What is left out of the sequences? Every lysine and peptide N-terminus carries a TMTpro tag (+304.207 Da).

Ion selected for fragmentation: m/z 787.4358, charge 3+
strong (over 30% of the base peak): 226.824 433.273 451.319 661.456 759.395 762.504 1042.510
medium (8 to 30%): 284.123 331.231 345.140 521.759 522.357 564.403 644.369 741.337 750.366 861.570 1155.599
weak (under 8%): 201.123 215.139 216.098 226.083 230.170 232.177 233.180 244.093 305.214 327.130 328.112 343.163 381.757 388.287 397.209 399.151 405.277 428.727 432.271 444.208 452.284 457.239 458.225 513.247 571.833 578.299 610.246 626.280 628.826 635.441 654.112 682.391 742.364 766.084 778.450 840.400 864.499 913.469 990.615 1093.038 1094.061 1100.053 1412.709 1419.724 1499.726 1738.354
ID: QPNDPGEITNEVTPIK
Reliability: 99%
Elemental formula: C91[13C]14H172N22[15N]4O34; Monoisotopic mass: 2359.2880 Da; Measured neutral mass: 2359.286 Da
Peak annotations:
451.319,y(1)
564.403,y(2)
661.456,y(3)
331.231,y(3)(2+)
762.504,y(4)
381.757,y(4)(2+)
861.570,y(5)
990.615,y(6)
433.273,b(1)
644.369,b(3)
759.395,b(4)
913.469,b(6)
1042.510,b(7)
1155.599,b(8)
1499.726,b(11)
742.364,b(4)-NH3
405.277,a(1)
201.123,int VT
215.139,int IT
216.098,int TN
226.083,int NE-H2O
244.093,int NE
284.123,int PGE
327.130,int PND
343.163,int NEV
345.140,int TNE
397.209,int PGEI
399.151,int DPGE
444.208,int TNEV
458.225,int EITN
610.246,int PNDPGE
305.214,cleaved tag

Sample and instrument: Digestion of the proteins employed trypsin. The instrument was Orbitrap Fusion Lumos.